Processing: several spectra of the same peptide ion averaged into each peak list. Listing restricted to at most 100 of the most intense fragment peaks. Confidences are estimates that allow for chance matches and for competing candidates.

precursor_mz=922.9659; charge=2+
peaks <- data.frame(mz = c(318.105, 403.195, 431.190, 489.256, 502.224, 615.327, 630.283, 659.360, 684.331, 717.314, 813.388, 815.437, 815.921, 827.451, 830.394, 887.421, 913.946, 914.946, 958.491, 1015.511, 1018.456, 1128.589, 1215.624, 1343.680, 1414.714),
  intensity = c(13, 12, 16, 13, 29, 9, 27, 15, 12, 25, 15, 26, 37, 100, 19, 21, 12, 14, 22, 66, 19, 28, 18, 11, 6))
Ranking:
- MADLAQSLGMPAGLGDGLK (0.99)
Intensity explained: 81%; Bond coverage: 10 of 18; Order taken from the database: M1-D3, P11-A12, G13-L14, G15-K19
Ion assignments: y5 = 489.256; y7 +GL = 659.360; y9 +PA = 827.451; y10 +M = 958.491; y11 +G = 1015.511; y12 +L = 1128.589; y13 +S = 1215.624; y14 +Q = 1343.680; y15 +A = 1414.714; b3 +MAD = 318.105; b4 +L = 431.190; b5 +A = 502.224; b6 +Q = 630.283; b7 +S = 717.314; b8 +L = 830.394; b9 +G = 887.421; b10 +M = 1018.456; a4 = 403.195; precursor-H2O++ = 913.946

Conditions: The origin of the sample is Zea mays. Ions fragmented via CID.